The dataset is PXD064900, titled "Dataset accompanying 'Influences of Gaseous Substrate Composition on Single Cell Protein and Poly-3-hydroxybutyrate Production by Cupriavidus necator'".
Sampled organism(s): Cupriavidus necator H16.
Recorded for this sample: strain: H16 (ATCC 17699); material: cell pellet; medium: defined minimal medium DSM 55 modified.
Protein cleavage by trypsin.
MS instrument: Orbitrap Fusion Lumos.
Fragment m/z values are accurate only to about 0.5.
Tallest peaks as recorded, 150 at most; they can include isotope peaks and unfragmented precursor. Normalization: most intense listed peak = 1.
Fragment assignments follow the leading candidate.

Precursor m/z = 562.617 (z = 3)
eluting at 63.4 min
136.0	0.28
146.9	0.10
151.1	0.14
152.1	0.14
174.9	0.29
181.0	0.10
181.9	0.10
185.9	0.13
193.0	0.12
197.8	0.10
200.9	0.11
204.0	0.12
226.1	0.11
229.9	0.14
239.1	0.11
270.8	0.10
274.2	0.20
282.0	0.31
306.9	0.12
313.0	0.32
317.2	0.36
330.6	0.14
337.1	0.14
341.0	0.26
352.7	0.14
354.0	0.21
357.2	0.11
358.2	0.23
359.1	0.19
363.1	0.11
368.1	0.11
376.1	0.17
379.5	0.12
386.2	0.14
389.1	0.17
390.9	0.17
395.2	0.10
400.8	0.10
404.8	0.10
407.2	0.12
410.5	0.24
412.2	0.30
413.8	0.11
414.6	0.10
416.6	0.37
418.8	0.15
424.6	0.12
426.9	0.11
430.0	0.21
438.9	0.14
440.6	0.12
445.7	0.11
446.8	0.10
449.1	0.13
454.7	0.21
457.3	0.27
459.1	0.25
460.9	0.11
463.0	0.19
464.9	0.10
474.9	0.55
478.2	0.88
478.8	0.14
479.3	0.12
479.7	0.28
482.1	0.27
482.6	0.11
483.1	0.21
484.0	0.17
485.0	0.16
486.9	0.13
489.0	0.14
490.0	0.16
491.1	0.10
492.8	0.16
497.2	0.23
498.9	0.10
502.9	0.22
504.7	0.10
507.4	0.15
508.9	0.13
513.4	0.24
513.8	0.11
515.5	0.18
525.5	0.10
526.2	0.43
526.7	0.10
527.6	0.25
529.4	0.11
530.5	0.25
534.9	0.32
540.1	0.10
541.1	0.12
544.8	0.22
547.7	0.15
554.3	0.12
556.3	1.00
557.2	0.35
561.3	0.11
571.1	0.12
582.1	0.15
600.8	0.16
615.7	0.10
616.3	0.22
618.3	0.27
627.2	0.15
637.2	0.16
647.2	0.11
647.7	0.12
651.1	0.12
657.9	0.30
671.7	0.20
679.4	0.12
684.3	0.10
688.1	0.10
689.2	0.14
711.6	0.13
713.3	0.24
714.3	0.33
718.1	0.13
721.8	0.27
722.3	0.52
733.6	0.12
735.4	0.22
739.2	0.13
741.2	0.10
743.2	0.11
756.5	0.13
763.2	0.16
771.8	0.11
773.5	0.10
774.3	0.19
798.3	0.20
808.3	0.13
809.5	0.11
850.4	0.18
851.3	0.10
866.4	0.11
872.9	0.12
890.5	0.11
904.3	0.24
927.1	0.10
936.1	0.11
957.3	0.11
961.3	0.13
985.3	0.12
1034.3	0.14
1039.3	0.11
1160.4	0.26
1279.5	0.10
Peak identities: y4 (459.1); y5 +P (556.3); y6 +A (627.2); y7 +N (741.2); y8 +G (798.3); y12 (1160.4); y13 2+ +A (616.3); b2 +TQ (229.9); b5 +QPA (526.2); b6 +Y (689.2); b16 2+ (756.5); immonium Y (136.0); y5 isotope (557.2)
Proposed peptide: TQQPAYAGAGNAPNLGR (prob. 95%)
Modifications: none
Formula: C71H112N24O24
From protein: Hypothetical membrane spanning protein (H16_A0446, Q0KEH5)
Residues: 143-159
Protein's organism: Cupriavidus necator
Order not shown by the fragments: T1-Q2, Q3-P4, A7-A9, N14-G16